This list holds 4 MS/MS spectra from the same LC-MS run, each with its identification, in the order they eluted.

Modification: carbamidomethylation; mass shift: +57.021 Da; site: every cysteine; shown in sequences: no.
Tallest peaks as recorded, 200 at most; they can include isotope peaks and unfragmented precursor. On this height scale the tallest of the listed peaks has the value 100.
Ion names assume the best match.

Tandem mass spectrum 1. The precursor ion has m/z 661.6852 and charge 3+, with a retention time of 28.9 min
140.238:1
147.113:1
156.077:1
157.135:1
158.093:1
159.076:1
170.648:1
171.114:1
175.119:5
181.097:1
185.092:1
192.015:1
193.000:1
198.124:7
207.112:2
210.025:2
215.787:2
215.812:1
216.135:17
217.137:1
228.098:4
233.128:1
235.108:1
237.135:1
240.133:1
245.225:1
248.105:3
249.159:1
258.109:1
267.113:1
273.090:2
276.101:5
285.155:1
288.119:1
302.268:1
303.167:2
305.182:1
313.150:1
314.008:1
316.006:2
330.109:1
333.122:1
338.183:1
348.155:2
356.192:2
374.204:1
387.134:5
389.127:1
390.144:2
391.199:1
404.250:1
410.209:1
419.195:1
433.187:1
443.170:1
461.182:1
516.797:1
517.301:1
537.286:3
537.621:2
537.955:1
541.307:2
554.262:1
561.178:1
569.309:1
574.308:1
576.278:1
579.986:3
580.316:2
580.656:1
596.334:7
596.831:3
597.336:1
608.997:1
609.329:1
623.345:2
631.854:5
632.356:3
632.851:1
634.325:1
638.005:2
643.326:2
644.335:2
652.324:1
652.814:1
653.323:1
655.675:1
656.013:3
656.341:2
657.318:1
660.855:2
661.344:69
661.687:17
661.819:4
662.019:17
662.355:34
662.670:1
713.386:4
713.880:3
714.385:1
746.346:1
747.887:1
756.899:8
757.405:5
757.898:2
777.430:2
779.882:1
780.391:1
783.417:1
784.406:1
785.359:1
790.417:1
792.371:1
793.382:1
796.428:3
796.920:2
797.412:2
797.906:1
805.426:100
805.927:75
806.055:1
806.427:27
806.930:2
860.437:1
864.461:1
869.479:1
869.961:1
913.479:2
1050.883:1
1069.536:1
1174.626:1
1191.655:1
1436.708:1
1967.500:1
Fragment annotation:
* 158.09 = y1-NH3
* 159.08 = b2
* 175.12 = y1
* 185.09 = internal PS
* 198.12 = internal SK-H2O
* 207.11 = internal YA-CO
* 216.14 = internal SK
* 217.14 = internal SK 13C
* 228.10 = b3-H2O
* 235.11 = internal YA
* 240.13 = internal APA
* 285.16 = internal SSK-H2O
* 303.17 = internal SSK
* 348.16 = internal PSY
* 356.19 = b4-H2O
* 374.20 = b4
* 419.20 = internal PSYA
* 541.31 = y5
* 579.99 = y17^3
* 580.32 = y17^3 13C
* 580.66 = y17^3 13C2
* 596.33 = y12^2
* 596.83 = y12^2 13C
* 597.34 = y12^2 13C2
* 609.00 = y18^3
* 609.33 = y18^3 13C
* 623.35 = y13-NH3^2
* 631.85 = y13^2
* 632.36 = y13^2 13C
* 638.01 = y19^3
* 655.68 = p-H2O^3
* 656.01 = p-NH3^3
* 661.69 = p^3
* 662.02 = p^3 13C
* 662.36 = p^3 13C2
* 713.39 = y14^2
* 756.90 = y15^2
* 757.41 = y15^2 13C
* 777.43 = y7-NH3
* 796.43 = y16-H2O^2
* 796.92 = y16-NH3^2
* 805.43 = y16^2
* 805.93 = y16^2 13C
* 806.43 = y16^2 13C2
* 806.93 = y16^2 13C3
* 860.44 = b18-H2O^2
* 864.46 = y8-NH3
* 869.48 = y17^2
* 1174.63 = y12-NH3
* 1191.66 = y12
Top candidate: ASSKPSYAPAAASPRPPTAR
Match confidence: 90%
PTMs: none
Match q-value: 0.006
Measured neutral mass: 1982.034 Da

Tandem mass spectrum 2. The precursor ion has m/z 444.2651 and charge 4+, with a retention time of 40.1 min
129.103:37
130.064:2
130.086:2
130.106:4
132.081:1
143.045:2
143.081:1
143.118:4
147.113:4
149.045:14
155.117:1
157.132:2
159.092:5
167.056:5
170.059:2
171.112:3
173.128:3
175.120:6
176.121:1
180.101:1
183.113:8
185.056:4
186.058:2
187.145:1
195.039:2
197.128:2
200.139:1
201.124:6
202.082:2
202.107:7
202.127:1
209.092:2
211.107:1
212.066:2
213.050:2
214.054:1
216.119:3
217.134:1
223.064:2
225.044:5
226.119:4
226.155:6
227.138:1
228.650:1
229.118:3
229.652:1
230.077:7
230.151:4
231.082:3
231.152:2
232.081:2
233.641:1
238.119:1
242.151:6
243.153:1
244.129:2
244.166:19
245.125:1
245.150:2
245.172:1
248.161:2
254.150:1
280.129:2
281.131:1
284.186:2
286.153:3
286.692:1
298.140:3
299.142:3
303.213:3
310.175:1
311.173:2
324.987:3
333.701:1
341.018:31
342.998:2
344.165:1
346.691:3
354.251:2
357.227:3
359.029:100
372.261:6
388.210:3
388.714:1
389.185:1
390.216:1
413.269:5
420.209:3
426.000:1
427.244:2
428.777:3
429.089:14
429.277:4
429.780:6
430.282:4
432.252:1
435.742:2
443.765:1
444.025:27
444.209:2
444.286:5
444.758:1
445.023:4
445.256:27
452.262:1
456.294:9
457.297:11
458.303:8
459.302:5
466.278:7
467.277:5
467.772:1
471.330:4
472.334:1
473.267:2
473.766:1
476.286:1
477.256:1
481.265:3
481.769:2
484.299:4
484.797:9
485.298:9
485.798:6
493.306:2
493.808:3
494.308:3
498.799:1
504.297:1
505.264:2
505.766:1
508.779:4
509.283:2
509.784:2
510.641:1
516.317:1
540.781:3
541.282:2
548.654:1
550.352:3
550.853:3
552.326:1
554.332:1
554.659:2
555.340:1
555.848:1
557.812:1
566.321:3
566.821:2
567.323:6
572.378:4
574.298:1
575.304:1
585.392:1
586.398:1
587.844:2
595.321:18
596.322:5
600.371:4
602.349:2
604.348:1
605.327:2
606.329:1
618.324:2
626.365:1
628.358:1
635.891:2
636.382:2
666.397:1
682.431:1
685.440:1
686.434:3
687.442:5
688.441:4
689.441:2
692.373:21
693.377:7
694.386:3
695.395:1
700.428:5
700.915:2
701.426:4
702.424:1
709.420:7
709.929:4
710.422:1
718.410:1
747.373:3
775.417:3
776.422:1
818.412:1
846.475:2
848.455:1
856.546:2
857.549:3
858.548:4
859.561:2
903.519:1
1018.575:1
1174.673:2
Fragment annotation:
* 129.10 = y1-H2O
* 130.09 = y1-NH3
* 130.11 = y1-H2O 13C
* 147.11 = y1
* 201.12 = a2
* 202.13 = a2 13C
* 211.11 = b2-H2O
* 226.16 = y2-H2O
* 227.14 = y2-NH3
* 229.12 = b2
* 244.13 = b4-NH3^2
* 244.17 = y2
* 245.17 = y2 13C
* 286.69 = y5^2
* 354.25 = y3-H2O
* 372.26 = y3
* 471.33 = y4
* 472.33 = y4 13C
* 481.27 = b8^2
* 481.77 = b8^2 13C
* 557.81 = b10-NH3^2
* 566.32 = b10^2
* 566.82 = b10^2 13C
* 572.38 = y5
* 635.89 = y12^2
* 682.43 = y7-H2O
* 700.92 = y13-NH3^2
* 709.42 = y13^2
* 709.93 = y13^2 13C
Top candidate: LDKFGRPFLGATVKPK
Match confidence: 90%
PTMs: none
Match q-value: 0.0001
Measured neutral mass: 1773.031 Da
Apparently also in the isolation window: AAEDLGWK (2+), giving b2 143.08, y3 390.22, y5 618.32, y6 747.37, y7 818.41

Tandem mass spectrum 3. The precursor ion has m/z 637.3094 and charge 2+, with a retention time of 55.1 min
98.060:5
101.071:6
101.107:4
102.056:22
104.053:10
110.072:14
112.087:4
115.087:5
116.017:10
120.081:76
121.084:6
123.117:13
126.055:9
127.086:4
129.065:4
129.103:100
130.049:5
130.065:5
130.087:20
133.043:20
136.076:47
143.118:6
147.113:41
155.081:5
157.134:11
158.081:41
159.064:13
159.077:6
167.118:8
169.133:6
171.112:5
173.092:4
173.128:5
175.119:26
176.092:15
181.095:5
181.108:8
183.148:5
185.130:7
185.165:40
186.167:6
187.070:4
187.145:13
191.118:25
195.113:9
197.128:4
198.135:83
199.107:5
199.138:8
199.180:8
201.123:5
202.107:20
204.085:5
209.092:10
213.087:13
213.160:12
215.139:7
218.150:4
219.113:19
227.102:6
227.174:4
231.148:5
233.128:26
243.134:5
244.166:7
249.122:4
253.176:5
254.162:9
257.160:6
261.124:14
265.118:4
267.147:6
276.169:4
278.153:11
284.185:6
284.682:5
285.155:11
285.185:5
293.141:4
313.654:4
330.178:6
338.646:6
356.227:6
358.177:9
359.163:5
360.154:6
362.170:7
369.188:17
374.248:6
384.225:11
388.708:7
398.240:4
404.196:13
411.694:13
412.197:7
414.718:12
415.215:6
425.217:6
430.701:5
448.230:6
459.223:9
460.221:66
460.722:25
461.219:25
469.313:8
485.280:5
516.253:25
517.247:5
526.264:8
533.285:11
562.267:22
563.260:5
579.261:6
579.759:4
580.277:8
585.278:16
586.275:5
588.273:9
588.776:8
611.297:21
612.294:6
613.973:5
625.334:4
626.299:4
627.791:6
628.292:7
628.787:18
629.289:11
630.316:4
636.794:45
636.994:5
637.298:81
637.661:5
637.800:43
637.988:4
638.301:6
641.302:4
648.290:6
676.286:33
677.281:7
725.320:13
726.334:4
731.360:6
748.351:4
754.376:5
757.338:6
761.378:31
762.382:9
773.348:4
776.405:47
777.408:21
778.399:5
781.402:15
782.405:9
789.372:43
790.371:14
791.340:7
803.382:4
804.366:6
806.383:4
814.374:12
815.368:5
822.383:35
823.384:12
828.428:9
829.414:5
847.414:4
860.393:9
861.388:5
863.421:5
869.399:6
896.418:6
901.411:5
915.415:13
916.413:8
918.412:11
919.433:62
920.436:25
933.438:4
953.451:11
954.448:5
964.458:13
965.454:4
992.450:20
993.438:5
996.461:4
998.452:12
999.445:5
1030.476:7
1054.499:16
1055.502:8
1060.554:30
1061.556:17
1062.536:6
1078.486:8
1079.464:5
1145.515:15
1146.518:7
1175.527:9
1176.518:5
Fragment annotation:
* 101.11 = a1
* 102.06 = imm E
* 104.05 = imm M
* 120.08 = imm F
* 121.08 = imm F 13C
* 129.10 = y1-H2O
* 130.09 = y1-NH3
* 147.11 = y1
* 261.12 = y2-NH3
* 276.17 = b2
* 278.15 = y2
* 369.19 = y6-NH3^2
* 425.22 = y3
* 526.26 = y4
* 628.29 = p-H2O^2
* 628.79 = p-NH3^2
* 629.29 = p-NH3^2 13C
* 641.30 = y5
* 748.35 = b6
* 754.38 = y6
* 869.40 = y7
* 996.46 = b8
* 998.45 = y8
* 1145.52 = y9
* 1146.52 = y9 13C
Top candidate: KFEDIDTFMK
Match confidence: 90%
PTMs: none
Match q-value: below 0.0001
Measured neutral mass: 1272.604 Da
Apparently also in the isolation window: FATGDGIYLCR (2+), giving y1 175.12, b2 219.11, y3 448.23, y4 611.30, y6 781.40, y8 953.45, y9 1054.50

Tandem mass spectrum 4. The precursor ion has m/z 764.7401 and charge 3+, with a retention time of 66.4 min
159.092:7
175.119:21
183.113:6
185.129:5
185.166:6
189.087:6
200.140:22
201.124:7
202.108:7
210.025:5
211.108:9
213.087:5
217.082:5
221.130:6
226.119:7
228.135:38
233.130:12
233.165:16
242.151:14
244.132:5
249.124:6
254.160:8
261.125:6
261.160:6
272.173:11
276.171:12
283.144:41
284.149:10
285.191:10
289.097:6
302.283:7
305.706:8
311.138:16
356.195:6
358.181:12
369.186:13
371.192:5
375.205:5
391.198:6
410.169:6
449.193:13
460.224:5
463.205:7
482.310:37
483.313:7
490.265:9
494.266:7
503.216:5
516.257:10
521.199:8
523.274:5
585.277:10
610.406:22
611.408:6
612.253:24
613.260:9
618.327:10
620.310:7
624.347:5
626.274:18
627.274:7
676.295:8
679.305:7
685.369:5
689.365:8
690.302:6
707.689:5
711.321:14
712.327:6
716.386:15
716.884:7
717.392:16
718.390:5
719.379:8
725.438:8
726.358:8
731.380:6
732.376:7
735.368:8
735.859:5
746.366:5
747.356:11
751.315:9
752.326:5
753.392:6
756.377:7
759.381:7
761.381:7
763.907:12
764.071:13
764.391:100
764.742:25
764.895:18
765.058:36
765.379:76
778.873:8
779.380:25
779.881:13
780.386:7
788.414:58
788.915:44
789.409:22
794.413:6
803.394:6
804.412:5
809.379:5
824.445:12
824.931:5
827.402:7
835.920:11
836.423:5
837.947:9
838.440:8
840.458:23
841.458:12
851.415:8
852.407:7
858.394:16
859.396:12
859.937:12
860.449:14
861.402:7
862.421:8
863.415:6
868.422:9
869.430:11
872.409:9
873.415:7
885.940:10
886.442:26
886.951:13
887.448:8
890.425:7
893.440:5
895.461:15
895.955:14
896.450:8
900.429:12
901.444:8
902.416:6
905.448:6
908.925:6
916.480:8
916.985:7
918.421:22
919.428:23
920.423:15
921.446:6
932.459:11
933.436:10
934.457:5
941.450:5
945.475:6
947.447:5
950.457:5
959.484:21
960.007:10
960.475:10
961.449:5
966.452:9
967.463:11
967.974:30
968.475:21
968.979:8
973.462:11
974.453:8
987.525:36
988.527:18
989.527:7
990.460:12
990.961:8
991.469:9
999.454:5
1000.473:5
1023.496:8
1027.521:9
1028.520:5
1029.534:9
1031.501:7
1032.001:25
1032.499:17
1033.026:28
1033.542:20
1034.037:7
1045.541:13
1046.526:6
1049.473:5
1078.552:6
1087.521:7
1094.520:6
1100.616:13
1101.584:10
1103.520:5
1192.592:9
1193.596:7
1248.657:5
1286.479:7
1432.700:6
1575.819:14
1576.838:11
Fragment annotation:
* 175.12 = y1
* 200.14 = a2
* 211.11 = b2-NH3
* 228.14 = b2
* 254.16 = y2-H2O
* 272.17 = y2
* 305.71 = y5^2
* 358.18 = b3-NH3
* 375.21 = b3
* 391.20 = internal FKD
* 482.31 = y4
* 483.31 = y4 13C
* 490.27 = internal FKDV
* 494.27 = y8^2
* 523.27 = b10^2
* 610.41 = y5
* 611.41 = y5 13C
* 618.33 = b5
* 624.35 = y10^2
* 717.39 = b6
* 718.39 = b6 13C
* 725.44 = y6
* 731.38 = y13-NH3^2
* 764.74 = p^3
* 788.41 = y14^2
* 788.92 = y14^2 13C
* 837.95 = y15^2
* 840.46 = y7
* 841.46 = y7 13C
* 895.46 = y16^2
* 895.96 = y16^2 13C
* 896.45 = y16^2 13C2
* 945.48 = b17-H2O^2
* 987.53 = y8
* 988.53 = y8 13C
* 989.53 = y8 13C2
* 1027.52 = b10-H2O
* 1028.52 = b10-H2O 13C
* 1045.54 = b10
* 1100.62 = y9
* 1192.59 = b11
* 1193.60 = b11 13C
* 1575.82 = y14
Top candidate: VQFKDVPSGSFLFDDKPLPR
Match confidence: 99%
PTMs: none
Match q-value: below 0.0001
Measured neutral mass: 2291.198 Da

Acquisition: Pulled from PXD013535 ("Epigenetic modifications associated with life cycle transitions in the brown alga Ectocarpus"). The sample under study is from Ectocarpus siliculosus. Sample conditions: strain: Ec32; material: histones from isolated nuclei; extract: acid-extracted histones, SDS-PAGE gel band, protease digest. The protease here was trypsin. The instrument was Q Exactive HF-X, and the fragmentation method was HCD.